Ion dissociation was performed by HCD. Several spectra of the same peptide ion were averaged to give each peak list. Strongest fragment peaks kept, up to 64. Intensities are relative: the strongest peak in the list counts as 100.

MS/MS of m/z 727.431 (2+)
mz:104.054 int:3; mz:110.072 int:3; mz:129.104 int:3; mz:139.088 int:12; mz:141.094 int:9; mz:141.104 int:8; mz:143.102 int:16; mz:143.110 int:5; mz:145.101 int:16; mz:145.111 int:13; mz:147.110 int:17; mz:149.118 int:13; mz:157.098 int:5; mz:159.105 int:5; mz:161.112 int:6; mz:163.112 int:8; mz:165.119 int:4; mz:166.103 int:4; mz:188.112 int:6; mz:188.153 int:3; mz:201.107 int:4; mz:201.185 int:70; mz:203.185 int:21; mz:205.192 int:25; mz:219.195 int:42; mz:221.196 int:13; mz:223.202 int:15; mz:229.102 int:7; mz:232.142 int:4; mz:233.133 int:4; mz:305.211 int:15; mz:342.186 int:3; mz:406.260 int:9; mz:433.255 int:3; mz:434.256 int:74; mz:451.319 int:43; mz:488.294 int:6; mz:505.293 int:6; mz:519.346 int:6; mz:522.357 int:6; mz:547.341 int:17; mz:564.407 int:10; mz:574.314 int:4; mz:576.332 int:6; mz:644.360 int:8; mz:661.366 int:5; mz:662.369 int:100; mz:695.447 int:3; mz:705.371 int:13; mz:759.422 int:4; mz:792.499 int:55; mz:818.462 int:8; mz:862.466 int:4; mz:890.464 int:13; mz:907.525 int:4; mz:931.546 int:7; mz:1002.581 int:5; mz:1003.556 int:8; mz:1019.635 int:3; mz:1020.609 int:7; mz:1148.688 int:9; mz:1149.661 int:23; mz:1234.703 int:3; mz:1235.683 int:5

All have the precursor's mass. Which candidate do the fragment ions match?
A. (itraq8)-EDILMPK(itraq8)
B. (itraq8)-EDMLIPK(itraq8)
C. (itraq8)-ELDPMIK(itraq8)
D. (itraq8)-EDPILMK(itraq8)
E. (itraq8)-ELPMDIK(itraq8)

(itraq8)-ELDPMIK(itraq8), candidate C.

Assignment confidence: very high, 99%
Annotated peaks: 662.369 = b3 | 434.256 = b1 | 792.499 = y4 | 451.319 = y1 | 547.341 = b2 | 305.211 = cleaved tag | 890.464 = b5 | 564.407 = y2 | 406.260 = a1 | 1003.556 = b6 | 644.360 = b3-H2O | 229.102 = int(PM) | 1020.609 = y6 | 519.346 = a2 | 759.422 = b4 | 907.525 = y5 | 201.107 = int(PM-CO) | 862.466 = a5 | 342.186 = int(PMI) | 695.447 = y3 | 104.054 = immonium M